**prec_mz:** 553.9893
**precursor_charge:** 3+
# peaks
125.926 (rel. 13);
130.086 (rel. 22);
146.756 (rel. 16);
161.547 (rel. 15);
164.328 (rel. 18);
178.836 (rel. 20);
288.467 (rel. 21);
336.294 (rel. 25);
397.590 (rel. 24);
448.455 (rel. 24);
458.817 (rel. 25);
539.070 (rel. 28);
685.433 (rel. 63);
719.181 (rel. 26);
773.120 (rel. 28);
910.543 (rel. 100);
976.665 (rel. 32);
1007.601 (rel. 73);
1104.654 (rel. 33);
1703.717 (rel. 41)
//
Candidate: VAGGGTIPPPQGLLGLGR - 60%
Precursor neutral mass: 1658.946 Da
Assignments:
- 685.43: y7
- 910.54: y9
- 1007.60: y10
- 1104.65: y11

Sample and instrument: Species: Arabidopsis thaliana. Sample conditions: strain: Col-0; extract: anti-YFP co-immunoprecipitate. The protein sample was treated with trypsin for digestion. Acquisition instrument: Q Exactive. Peaks come from MaxQuant's processed lists, in which most multiply charged fragments are given as 1+.